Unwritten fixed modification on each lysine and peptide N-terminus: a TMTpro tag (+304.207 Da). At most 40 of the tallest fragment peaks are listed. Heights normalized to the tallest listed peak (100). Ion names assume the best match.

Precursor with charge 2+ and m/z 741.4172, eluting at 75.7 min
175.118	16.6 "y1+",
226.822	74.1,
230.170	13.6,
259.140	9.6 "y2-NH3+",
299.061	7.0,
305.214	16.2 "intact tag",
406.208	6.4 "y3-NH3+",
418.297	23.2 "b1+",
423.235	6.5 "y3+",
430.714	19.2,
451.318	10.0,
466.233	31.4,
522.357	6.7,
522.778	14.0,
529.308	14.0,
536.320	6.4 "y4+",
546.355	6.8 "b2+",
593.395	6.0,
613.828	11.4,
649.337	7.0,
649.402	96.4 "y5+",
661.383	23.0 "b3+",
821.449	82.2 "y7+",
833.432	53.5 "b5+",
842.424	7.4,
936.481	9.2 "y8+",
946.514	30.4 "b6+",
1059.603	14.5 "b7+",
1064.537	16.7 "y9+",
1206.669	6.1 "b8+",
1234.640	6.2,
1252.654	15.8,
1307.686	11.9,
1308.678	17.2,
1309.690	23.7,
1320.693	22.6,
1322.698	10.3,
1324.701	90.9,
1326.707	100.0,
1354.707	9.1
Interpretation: LQDGDLLFTR
Estimated confidence: confident
Close rivals: none close
Mods: only the fixed ones | Mass error: -0.8 ppm | Matched intensity: 44% | Bond coverage: 8 of 9 | Order not shown by the fragments: G4-D5

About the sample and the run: Protease for the digest: trypsin. Source instrument: Orbitrap Fusion Lumos.